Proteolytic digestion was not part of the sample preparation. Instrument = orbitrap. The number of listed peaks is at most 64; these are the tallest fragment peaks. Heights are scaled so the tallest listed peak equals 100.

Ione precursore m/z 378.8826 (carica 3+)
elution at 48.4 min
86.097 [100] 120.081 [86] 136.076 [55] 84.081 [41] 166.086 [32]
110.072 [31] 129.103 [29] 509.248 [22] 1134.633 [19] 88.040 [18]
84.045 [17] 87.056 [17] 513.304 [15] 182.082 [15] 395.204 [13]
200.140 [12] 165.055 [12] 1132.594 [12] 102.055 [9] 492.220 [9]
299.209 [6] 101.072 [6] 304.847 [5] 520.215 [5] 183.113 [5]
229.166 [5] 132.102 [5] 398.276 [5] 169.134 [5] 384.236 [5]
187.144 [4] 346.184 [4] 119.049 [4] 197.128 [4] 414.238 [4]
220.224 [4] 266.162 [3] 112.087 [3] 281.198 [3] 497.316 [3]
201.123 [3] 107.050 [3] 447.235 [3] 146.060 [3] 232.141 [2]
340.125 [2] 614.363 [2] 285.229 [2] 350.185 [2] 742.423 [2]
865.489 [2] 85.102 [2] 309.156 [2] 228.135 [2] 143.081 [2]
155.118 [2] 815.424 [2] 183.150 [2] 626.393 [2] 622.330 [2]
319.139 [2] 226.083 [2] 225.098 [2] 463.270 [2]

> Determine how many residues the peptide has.
It contains 10 residues.

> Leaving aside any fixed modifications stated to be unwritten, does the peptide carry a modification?
The answer is no.

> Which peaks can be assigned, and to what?
84.081: Imm-K-NH3
86.097: Imm-L/I
87.056: Imm-N
88.040: Imm-D
112.087: Imm-R-NH3
136.076: Imm-Y
182.082: y1+
183.113: b2-NH3+
200.140: b2+
281.198: b3-H2O+
299.209: b3+
395.204: y3+
398.276: b4+
492.220: y4-NH3+
509.248: y4+
513.304: b5+
622.330: y5+
626.393: b6+
1134.633: p+

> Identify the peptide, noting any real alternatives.
- KAVVDLNGRY, 0.99

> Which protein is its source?
Splicing factor 45 (RBM17, Q96I25), residues 367 to 376.

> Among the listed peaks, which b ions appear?
b2, b3, b4, b5 and b6.